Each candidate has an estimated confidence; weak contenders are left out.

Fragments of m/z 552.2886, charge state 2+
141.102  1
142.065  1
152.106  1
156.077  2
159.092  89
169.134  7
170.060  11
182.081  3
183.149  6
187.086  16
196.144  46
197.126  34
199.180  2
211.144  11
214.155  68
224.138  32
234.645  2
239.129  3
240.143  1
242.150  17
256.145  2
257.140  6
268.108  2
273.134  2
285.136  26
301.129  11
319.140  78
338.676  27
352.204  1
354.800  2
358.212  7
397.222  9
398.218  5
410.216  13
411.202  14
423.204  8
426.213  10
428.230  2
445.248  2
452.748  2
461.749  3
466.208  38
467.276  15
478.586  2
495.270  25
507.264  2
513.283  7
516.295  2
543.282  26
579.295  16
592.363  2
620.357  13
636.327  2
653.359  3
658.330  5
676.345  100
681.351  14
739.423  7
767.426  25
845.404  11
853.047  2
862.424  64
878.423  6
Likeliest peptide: QIWPLFHY
Conf.: tentative, 50%
Not ruled out: QLWPLFHY [tentative, 50%]
I/L variants: identical fragment masses.
Neutral mass: 1102.563 Da
Ion assignments, assuming the first: 159.092 immonium W, 182.081 y1, 183.149 internal PL-CO, 211.144 internal PL, 214.155 a2, 224.138 b2-H2O, 242.150 b2, 257.140 internal FH-CO, 285.136 internal FH, 301.129 y2-H2O, 319.140 y2, 338.676 y5²⁺, 358.212 internal PLF, 397.222 internal IWP, 398.218 internal LFH, 410.216 b3-H2O, 411.202 b3-NH3, 428.230 b3, 452.748 b7-H2O²⁺, 461.749 b7²⁺, 466.208 y3, 495.270 internal PLFH, 543.282 p-H2O²⁺, 579.295 y4, 620.357 b5-H2O, 676.345 y5, 767.426 b6-H2O, 862.424 y6

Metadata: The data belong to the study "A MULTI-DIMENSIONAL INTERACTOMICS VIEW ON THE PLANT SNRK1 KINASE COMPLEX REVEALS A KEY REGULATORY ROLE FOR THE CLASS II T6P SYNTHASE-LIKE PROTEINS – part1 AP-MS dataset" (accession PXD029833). Sample species: Arabidopsis thaliana. Protease used: trypsin.